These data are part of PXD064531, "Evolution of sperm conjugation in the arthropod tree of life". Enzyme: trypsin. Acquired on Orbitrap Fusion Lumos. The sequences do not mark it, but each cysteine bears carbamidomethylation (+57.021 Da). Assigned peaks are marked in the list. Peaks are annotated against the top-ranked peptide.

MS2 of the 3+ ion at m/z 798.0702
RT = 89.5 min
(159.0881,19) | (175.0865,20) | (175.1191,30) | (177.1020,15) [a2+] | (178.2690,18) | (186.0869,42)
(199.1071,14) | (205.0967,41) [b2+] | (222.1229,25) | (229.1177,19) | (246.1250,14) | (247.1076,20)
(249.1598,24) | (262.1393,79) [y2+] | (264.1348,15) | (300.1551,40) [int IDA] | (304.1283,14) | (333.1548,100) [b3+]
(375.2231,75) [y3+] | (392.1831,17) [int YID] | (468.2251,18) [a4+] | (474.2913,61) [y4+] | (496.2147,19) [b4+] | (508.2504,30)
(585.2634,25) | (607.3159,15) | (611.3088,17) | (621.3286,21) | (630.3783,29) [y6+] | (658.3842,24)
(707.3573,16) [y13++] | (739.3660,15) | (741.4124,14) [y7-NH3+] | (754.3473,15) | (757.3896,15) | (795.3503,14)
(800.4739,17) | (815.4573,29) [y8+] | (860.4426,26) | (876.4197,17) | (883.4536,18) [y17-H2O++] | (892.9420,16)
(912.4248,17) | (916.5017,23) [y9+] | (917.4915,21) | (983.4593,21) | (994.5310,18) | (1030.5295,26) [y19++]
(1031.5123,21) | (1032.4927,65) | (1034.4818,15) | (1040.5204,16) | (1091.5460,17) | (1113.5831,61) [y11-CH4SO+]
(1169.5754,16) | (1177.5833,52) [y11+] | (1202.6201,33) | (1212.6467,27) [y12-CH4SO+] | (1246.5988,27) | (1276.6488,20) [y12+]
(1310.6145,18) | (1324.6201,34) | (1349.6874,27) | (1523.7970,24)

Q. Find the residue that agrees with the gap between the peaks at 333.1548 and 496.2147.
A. Between the peaks lies a gap of 163.0599, matching tyrosine (Y), for which the residue mass is 163.0633.

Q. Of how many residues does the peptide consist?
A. Peptide length = 22 residues.

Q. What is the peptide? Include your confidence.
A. FGQYIDALAHVM(+15.99)NTGQGVVLDK, 99%

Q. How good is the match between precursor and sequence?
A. We calculate m/z 798.0704, so the error is -0.2 ppm.

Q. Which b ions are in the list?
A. b2, b3 and b4.

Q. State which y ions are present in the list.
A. y2, y3, y4, y6, y8, y9, y11, y12, y13 and y19.